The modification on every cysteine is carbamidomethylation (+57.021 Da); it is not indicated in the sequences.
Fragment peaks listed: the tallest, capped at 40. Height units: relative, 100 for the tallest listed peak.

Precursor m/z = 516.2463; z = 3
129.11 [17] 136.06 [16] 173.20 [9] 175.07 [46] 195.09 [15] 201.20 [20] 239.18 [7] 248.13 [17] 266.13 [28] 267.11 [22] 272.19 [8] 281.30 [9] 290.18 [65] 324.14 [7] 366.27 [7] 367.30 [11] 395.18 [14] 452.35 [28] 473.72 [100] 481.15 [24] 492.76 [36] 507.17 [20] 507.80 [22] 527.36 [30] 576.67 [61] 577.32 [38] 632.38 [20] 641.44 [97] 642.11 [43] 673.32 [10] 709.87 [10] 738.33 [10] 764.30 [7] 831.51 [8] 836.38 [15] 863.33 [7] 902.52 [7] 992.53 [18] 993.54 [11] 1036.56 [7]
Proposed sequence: AGHEVTVYERDDR
Reliability: 99%
Modified residues: none | Calculated mass: 1545.7172 Da | Explained intensity: 63% | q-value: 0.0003 | Source protein: Glutamate synthase, NADH/nadph, small subunit (MSMEG_3226, A0QXA2) | Protein positions: 176-188 | Protein's organism: Mycolicibacterium smegmatis
Labelled peaks: 129.11 is b2 | 136.06 is immonium Y | 175.07 is y1 | 266.13 is b3 | 272.19 is y2-H2O | 281.30 is y4++ | 290.18 is y2 | 395.18 is b4 | 473.72 is y11+++ | 492.76 is y12+++ | 527.36 is y8++ | 576.67 is y9++ | 632.38 is y10-H2O++ | 641.44 is y10++ | 673.32 is y5-NH3 | 709.87 is y11++ | 738.33 is y12++ | 836.38 is y6-NH3 | 1036.56 is y8-NH3

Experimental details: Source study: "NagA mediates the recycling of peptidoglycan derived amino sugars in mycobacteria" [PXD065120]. Sample species: Mycolicibacterium smegmatis. Experimental condition: material: whole cells; medium: Middlebrook 7H9; time: mid-exponential phase (OD600 0.8); genotype: nagA deletion mutant. Peptides were generated by digestion with trypsin. Mass spectrometer: Orbitrap Fusion. The fragment scans are low resolution (about ±0.5 m/z).